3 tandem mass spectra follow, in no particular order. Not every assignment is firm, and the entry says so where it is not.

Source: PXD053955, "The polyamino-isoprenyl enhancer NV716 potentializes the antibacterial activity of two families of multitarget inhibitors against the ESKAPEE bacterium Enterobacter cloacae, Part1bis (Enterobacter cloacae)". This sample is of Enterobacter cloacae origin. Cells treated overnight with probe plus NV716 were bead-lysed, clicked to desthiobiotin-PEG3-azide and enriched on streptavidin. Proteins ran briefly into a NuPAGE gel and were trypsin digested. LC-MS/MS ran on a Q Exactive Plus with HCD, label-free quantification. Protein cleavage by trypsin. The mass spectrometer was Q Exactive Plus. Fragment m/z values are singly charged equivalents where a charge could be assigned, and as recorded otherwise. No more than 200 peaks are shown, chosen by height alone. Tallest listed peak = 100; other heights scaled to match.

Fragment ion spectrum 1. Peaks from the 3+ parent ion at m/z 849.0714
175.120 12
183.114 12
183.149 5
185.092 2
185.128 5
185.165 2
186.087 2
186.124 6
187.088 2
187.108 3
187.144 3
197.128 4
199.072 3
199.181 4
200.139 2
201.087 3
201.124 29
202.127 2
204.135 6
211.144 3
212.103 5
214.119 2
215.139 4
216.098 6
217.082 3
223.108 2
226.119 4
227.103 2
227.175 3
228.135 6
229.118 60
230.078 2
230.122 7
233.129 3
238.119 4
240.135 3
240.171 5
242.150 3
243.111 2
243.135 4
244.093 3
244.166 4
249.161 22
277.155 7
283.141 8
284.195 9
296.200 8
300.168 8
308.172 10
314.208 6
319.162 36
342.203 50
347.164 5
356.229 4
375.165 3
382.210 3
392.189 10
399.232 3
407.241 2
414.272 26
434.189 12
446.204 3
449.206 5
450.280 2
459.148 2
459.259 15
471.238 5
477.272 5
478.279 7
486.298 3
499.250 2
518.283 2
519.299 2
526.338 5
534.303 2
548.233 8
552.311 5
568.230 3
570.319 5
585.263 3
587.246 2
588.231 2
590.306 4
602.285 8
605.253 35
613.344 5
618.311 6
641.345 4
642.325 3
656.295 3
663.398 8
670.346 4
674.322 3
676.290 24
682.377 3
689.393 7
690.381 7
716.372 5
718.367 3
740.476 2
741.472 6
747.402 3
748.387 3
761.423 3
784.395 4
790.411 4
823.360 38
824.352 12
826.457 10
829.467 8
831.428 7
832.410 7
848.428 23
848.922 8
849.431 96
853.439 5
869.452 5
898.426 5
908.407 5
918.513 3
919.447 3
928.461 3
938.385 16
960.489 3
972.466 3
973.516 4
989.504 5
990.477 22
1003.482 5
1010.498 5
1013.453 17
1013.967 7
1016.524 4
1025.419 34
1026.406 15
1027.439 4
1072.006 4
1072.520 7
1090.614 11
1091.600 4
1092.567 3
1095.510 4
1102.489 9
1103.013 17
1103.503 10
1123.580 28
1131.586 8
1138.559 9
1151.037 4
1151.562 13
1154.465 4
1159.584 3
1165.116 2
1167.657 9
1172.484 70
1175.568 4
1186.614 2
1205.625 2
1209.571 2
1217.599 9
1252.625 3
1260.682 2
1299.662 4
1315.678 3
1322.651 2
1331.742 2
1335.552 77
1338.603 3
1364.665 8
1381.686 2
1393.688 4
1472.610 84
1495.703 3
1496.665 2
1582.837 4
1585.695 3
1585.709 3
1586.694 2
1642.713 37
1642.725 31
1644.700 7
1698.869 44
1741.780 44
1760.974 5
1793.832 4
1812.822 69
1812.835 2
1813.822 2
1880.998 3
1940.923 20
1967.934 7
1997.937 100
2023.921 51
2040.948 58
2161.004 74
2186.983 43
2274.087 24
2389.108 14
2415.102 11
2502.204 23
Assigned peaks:
  319.162 y3
  434.189 y4
  548.233 y5
  605.253 y6
  676.290 y7
  823.360 y8
  938.385 y9
  1025.419 y10
  1172.484 y11
  1335.552 y12
  1472.610 y13
  1585.695 y14
  1642.713 y15
  1741.780 y16
  1812.822 y17
  2040.948 y19
  229.118 b2
  342.203 b3
  587.246 y6-H2O
  588.231 y6-NH3
  2023.921 y19-NH3
  2186.983 y20-NH3
  2415.102 y22-NH3
  201.124 a2
  314.208 a3
  228.135 internal AVG
  230.078 internal ND
  243.111 internal AGN
  249.161 internal LY-CO
  277.155 internal LY
  300.168 internal GK(carb)A
  308.172 internal GLH
  407.241 internal VGLH
  449.206 internal DLYG
  471.238 internal GLHY
  202.127 a2 M+1
  230.122 b2 M+1
  1586.694 y14 M+1
  1813.822 y17 M+1
Leading candidate: LDLYGK(carb)AVGLHYFSDFAGNDGDK (confidence 0.90)
Bonds covered: 18 of 22; Observed mass: 2544.192 Da

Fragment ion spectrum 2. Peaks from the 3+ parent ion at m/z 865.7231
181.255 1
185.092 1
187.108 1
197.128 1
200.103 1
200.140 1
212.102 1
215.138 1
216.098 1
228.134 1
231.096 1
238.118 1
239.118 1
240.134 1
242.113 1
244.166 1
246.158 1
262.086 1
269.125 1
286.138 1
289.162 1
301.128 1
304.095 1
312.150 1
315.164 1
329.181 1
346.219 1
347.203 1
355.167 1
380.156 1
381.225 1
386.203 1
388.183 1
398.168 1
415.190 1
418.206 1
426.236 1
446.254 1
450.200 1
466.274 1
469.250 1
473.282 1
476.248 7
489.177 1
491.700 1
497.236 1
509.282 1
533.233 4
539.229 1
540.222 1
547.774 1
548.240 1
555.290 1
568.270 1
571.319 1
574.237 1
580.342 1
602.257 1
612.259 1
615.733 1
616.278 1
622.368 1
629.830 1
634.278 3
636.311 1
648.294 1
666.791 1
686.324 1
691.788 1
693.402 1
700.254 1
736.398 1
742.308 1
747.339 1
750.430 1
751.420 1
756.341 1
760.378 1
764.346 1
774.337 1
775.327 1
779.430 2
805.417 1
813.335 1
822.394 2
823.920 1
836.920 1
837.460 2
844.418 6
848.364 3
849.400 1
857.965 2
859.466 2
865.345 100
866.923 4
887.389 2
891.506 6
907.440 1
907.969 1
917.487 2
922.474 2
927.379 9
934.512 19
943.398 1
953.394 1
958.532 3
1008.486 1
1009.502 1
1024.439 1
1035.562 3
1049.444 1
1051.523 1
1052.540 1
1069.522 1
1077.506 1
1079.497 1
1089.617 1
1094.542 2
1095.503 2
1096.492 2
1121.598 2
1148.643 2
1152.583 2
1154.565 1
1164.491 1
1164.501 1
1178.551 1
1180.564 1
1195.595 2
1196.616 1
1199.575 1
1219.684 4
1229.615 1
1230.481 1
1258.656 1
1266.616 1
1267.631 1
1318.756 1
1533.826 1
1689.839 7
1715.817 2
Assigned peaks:
  466.274 y3
  891.506 y8
  446.254 y8^2+
  1051.523 y9
  1152.583 y10
  540.222 b4
  700.254 b5
  813.335 b6
  927.379 b7
  1024.439 b8
  398.168 b6-H2O^2+
Leading candidate: LC(cam)EHC(cam)LNPSC(cam)VATC(cam)PSGAIYKR at M+2 (confidence 0.65) / LC(cam)EHC(cam)LN(deam)PSC(cam)VATC(cam)PSGAIYKR at M+1 (confidence 0.10) / none of these (confidence 0.25)
Deamidation and a 13C precursor both add about 1 Da.
Observed mass: 2594.147 Da (M+2 peak)

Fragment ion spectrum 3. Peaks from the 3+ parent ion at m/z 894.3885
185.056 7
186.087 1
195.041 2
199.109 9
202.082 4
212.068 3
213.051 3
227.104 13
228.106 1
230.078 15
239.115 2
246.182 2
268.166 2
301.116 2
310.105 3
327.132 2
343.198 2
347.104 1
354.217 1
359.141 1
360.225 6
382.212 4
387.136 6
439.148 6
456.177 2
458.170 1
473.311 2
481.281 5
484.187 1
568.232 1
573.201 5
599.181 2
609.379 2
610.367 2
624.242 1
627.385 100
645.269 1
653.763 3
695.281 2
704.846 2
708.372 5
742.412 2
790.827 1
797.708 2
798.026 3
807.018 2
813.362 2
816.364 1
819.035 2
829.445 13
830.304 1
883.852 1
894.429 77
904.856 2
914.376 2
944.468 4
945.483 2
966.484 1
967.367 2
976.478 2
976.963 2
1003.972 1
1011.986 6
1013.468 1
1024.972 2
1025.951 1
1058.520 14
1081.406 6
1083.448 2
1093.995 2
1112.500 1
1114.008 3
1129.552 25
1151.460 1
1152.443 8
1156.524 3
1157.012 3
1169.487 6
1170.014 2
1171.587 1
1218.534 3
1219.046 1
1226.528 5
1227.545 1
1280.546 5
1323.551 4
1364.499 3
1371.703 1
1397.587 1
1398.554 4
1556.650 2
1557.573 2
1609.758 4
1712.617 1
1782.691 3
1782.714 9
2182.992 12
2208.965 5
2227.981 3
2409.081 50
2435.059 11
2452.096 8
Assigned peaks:
  246.182 y2
  360.225 y3
  473.311 y4
  627.385 y6
  742.412 y7
  230.078 b2
  327.132 b3
  456.177 b4
  790.827 b14^2+
  343.198 y3-NH3
  212.068 b2-H2O
  213.051 b2-NH3
  310.105 b3-NH3
  439.148 b4-NH3
  599.181 b5-NH3
  1364.499 b12-NH3
  202.082 a2
  268.166 internal PGL
  347.104 internal C(cam)AD
  382.212 internal PGLN
  387.136 internal PEC(cam)
  458.170 internal PEC(cam)A
  481.281 internal PGLNV
  573.201 internal PEC(cam)AD
Leading candidate: DNPEC(cam)ADQEHNAKAN(deam)DQDPGLNVK at M+1 (confidence 0.55) / DNPEC(cam)ADQEHNAKANDQ(deam)DPGLNVK at M+1 (confidence 0.20) / DNPEC(cam)ADQEHNAKANDQDPGLNVK at M+2 (confidence 0.05) / DNPEC(cam)ADQEHN(deam)AKANDQDPGLNVK at M+1 (confidence 0.05)
Deamidation and a 13C precursor both add about 1 Da.
Observed mass: 2680.144 Da (M+1 peak)